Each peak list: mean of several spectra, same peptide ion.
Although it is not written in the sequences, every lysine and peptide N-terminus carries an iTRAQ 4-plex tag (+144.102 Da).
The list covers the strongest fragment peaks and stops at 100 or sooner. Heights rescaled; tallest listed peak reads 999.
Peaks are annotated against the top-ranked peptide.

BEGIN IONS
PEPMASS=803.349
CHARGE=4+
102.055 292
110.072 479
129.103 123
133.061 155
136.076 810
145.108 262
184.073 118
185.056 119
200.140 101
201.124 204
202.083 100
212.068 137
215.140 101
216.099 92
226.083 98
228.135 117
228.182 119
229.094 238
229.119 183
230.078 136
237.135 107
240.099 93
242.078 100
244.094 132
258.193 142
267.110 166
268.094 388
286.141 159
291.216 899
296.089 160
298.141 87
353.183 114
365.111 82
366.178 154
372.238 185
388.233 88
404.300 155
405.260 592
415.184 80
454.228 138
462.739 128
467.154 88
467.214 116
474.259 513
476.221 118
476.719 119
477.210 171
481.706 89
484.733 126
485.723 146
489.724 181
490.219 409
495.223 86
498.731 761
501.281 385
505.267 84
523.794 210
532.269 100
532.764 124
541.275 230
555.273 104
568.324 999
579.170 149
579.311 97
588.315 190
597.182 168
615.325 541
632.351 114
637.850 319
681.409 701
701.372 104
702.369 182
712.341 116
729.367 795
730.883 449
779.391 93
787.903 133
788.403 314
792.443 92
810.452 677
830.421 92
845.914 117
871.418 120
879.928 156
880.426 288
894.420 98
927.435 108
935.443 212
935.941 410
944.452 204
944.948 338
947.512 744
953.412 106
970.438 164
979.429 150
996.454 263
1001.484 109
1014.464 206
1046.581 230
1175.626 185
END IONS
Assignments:
y1: 291.216
y2: 405.260
y3: 568.324
y4: 681.409
y5: 810.452
y6: 947.512
y6²⁺: 474.259
y7: 1046.581
y7²⁺: 523.794
y8: 1175.626
y8²⁺: 588.315
y9²⁺: 637.850
y10²⁺: 702.369
y11²⁺: 730.883
y12²⁺: 787.903
b1: 258.193
b2: 372.238
b3: 501.281
b4: 615.325
b5: 729.367
b6: 830.421
y2-NH3: 388.233
y5-H2O: 792.443
y8-H2O²⁺: 579.311
y12-NH3²⁺: 779.391
y14-H3PO4²⁺: 879.928
y15-H3PO4²⁺: 944.452
b5-NH3: 712.341
b8-H3PO4: 1014.464
a5: 701.372
internal-DI-CO: 201.124
internal-DN-CO: 202.083
internal-NT: 216.099
internal-NE-H2O: 226.083
internal-NN: 229.094
internal-DI: 229.119
internal-DN: 230.078
internal-VH: 237.135
internal-NE: 244.094
internal-HE: 267.110
internal-GEV: 286.141
internal-EVH: 366.178
internal-GEVE: 415.184
internal-EVHE: 495.223
imm(E): 102.055
imm(H): 110.072
imm(Y): 136.076
whole tag: 145.108
y14-H3PO4²⁺ iso1: 880.426
y15-H3PO4²⁺ iso1: 944.948
ID: INENNTS[Phospho]DIES[Phospho]DNGEVEVHEIYNK, probable, 95%
Modifications: phosphorylation on S7 and phosphorylation on S11 | Molecular formula: C122[13C]6H202N34[15N]2O56P2 | Calculated mass: 3209.3683 Da | Bonds covered: 18 of 23

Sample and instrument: The biological source of the sample is Plasmodium falciparum. Frag. method: HCD.